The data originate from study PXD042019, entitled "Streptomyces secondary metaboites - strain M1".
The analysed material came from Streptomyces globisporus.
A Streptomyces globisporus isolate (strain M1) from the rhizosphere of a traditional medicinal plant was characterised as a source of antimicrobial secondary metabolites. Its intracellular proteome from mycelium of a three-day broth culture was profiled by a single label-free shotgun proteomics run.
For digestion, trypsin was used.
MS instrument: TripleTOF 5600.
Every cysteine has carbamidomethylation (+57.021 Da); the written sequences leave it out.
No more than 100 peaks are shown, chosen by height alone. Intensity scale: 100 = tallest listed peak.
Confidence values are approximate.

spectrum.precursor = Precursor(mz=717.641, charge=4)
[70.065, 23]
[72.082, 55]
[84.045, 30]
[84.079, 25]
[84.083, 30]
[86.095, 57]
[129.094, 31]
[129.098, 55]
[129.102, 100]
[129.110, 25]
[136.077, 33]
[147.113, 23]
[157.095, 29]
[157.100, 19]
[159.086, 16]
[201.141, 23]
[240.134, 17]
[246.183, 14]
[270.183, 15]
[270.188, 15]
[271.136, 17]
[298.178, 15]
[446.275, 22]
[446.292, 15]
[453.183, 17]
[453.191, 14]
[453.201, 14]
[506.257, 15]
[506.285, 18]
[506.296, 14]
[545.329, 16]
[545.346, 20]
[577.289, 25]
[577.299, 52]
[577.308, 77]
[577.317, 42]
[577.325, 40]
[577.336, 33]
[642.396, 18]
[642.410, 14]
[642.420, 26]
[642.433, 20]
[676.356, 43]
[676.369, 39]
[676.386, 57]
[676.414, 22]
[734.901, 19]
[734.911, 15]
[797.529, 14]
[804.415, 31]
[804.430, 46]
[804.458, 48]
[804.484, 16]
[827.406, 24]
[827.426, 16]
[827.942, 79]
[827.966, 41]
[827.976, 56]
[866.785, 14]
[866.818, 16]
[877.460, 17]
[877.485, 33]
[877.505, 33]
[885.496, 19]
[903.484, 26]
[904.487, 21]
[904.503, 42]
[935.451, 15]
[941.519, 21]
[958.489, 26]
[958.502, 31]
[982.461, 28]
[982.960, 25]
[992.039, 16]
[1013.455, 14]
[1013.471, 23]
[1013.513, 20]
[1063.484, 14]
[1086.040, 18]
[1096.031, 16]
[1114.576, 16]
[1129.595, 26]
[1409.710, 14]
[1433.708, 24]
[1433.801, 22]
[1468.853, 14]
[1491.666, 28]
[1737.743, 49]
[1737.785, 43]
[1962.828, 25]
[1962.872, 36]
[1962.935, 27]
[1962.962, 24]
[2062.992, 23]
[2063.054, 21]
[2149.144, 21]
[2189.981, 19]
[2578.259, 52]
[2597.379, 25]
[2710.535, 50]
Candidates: {"GVLGEKLGMTQVWDENNRVVPVTVVK": "90%"}
Backbone bonds with an ion: 11 of 25; Organism: Streptomyces globisporus; Residues the ladder does not order: G1-V2, G4-M9, D14-V20, P21-V22, T23-V24
Interpreted peaks: 147.113 y1+; 246.183 y2+; 446.292 y4+; 642.420 y6+; 734.911 y13++; 827.942 y14++; 877.485 y15++; 941.519 y16++; 992.039 y17++; 866.785 y23+++; 904.503 y24+++; 157.095 b2+; 270.183 b3+; 885.496 b9+; 1114.576 b11+; 129.102 a2+; 298.178 int. PVT; 70.065 imm(P); 72.082 imm(V); 84.045 imm(E-H2O); 86.095 imm(L/I)